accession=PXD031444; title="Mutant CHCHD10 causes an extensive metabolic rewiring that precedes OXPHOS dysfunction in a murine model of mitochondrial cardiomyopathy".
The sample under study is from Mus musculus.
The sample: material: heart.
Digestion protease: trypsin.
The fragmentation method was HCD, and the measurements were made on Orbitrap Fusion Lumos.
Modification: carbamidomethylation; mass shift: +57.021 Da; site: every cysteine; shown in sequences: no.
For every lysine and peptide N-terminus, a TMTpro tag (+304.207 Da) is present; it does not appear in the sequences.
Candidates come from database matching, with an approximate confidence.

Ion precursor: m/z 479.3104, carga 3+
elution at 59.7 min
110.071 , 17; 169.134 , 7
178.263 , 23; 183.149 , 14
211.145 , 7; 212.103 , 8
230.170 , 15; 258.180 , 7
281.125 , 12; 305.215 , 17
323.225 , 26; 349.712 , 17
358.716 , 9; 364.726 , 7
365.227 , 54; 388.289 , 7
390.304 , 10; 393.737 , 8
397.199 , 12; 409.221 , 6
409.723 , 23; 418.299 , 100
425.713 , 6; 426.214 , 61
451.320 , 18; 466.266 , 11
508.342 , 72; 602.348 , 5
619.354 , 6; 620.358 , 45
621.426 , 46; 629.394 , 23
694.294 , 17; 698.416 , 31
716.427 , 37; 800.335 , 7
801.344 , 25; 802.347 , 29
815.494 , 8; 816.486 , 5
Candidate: LPNSVLGK (prob. 99%)
Modified residues: only the fixed ones; Mass error: +2.7 ppm; Share of listed intensity explained: 43%; Bonds covered: 6 of 7; Observed mass: 1434.909 Da; Residues whose order the peaks leave open: P2-N3
Annotation:
* 212.103 = internal-PN
* 305.215 = intact tag
* 390.304 = a1
* 418.299 = b1
* 451.320 = y1
* 508.342 = y2
* 621.426 = y3
* 629.394 = b3
* 698.416 = b4-H2O
* 716.427 = b4
* 815.494 = b5